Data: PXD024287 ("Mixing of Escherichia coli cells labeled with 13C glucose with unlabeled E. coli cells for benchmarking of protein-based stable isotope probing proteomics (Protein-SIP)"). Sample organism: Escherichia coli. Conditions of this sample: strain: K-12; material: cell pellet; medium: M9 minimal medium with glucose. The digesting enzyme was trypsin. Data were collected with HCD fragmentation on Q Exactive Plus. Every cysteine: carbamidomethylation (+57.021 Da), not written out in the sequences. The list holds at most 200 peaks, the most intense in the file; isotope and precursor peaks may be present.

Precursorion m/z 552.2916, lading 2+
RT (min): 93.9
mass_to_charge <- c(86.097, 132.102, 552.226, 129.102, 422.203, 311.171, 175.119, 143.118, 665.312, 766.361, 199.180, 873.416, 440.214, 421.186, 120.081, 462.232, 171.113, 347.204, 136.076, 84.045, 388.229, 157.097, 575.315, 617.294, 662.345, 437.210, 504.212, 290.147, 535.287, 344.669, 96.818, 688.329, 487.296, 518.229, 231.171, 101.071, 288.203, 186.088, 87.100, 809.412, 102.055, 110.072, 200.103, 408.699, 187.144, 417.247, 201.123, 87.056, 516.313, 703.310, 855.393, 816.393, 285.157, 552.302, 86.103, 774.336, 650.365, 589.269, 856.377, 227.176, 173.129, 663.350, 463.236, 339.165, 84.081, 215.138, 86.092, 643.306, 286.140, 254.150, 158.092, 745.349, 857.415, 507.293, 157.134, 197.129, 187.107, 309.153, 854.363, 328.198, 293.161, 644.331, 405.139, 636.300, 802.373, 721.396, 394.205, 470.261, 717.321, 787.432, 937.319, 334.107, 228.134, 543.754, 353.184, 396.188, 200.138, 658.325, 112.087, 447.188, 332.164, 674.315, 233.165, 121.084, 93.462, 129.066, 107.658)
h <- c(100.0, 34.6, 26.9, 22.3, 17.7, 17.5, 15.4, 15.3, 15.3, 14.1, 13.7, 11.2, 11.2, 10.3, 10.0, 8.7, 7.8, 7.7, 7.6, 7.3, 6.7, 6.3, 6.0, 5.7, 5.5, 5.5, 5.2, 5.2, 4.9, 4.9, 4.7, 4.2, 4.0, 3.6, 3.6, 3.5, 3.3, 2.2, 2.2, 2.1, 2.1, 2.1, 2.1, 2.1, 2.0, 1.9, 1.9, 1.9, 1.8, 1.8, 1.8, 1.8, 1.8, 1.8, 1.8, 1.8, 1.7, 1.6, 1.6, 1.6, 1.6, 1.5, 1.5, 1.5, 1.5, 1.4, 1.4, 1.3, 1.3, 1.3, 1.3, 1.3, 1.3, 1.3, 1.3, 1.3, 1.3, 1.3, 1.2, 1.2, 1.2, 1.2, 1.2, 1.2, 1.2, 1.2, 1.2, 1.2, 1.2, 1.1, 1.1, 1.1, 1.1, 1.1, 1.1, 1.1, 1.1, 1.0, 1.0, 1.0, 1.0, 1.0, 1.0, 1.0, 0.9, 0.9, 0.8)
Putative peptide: VADAM[Oxidation]LAQGVI (0.99)
Modifications: oxidation on M5
Chemical formula: C47H82N12O16S
Explained intensity: 40%
Cleavages seen: 8 of 10
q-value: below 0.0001
Source protein: NADP-specific glutamate dehydrogenase (gdhA, P00370)
Protein's organism: Escherichia coli
Residues the ladder does not order: V1-A2, A4-M5
Peak annotations: 84.045 [imm(Q-NH3)]; 86.097 [imm(L/I)]; 87.100 [imm(L/I) 13C]; 101.071 [imm(Q)]; 132.102 [y1]; 143.118 [a2]; 171.113 [b2]; 231.171 [y2]; 285.157 [int QGV]; 286.140 [b3]; 332.164 [int AM[Oxidation]L]; 334.107 [int DAM[Oxidation]]; 339.165 [b4-H2O]; 440.214 [b5-CH4SO]; 447.188 [int DAM[Oxidation]L]; 470.261 [y5-NH3]; 504.212 [b5]; 617.294 [b6]; 688.329 [b7]; 809.412 [b9-CH4SO]; 816.393 [b8]; 873.416 [b9]
Further peaks fit a co-eluting peptide: GVLKPGVELVEPTSGNTGIALAYVAAAR, 5+, precursor 551.51. Ions: 157.097 [b2]; 175.119 [y1]; 388.229 [y4]; 487.296 [y5]; 650.365 [y6]; 721.396 [y7]